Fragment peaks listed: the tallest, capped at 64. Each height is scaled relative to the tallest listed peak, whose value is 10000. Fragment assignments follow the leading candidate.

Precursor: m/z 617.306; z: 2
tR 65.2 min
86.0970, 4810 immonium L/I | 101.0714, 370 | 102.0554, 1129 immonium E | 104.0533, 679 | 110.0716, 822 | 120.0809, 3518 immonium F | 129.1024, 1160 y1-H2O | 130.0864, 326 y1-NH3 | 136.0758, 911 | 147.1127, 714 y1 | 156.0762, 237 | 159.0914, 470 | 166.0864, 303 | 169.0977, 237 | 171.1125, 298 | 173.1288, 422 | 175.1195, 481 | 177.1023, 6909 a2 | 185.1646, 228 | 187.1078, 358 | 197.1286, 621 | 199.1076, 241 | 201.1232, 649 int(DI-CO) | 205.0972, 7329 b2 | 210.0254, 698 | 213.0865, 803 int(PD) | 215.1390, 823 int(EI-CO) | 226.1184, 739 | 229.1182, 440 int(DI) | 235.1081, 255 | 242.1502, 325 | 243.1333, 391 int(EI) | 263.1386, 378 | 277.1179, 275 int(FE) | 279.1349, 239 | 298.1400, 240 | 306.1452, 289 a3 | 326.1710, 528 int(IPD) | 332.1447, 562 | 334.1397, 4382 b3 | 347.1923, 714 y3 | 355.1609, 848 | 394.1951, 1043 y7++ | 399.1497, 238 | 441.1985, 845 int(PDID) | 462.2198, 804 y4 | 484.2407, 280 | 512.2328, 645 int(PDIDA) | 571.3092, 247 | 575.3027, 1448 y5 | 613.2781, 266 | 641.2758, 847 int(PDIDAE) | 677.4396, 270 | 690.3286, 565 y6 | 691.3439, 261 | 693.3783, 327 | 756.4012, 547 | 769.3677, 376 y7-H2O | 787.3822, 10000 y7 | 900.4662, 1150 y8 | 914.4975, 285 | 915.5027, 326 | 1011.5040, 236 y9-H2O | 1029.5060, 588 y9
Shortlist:
  GFEIPDIDAEK (firm)
Molecular formula: C55H84N12O20
Calculated monoisotopic mass: 1232.5925 Da
Share of listed intensity explained: 79%
Species: Homo sapiens
Measured neutral mass: 1232.597 Da
Order not shown by the fragments: G1-F2, A9-E10

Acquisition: Species sampled: Homo sapiens. Fragmentation | HCD.